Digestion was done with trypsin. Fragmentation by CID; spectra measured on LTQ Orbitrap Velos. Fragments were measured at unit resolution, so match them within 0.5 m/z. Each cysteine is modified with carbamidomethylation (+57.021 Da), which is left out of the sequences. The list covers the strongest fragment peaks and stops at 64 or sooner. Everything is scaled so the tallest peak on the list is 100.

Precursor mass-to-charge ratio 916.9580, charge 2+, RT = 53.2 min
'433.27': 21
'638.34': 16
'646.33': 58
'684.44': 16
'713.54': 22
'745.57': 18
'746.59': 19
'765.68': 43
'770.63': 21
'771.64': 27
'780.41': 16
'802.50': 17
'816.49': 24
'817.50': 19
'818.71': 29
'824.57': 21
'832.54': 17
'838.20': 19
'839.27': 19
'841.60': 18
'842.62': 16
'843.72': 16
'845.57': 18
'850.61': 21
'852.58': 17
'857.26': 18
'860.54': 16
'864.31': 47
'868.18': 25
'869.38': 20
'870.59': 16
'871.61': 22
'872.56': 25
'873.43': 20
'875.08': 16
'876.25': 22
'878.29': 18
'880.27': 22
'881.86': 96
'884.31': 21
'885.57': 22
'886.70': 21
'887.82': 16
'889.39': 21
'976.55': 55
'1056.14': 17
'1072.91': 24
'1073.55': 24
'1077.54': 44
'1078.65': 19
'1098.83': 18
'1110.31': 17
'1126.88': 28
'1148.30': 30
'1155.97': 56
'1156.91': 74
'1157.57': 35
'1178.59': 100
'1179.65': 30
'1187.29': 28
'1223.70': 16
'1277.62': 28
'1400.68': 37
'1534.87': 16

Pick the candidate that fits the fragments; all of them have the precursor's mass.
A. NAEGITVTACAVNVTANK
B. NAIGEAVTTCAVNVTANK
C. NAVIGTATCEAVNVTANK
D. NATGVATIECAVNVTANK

Final answer: B, NAIGEAVTTCAVNVTANK. The counts of b and y ions that match are 10 for A, 13 for B, 8 for C and 9 for D.

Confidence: very high
Peaks accounted for: y4+ at 433.27, b7-NH3+ at 638.34, y6+ at 646.33, y8+ at 816.49, y16++ at 824.57, y9+ at 976.55, y10+ at 1077.54, y10+ 13C at 1078.65, y11+ at 1178.59, y11+ 13C at 1179.65, y12+ at 1277.62, b14+ at 1400.68, y15+ at 1534.87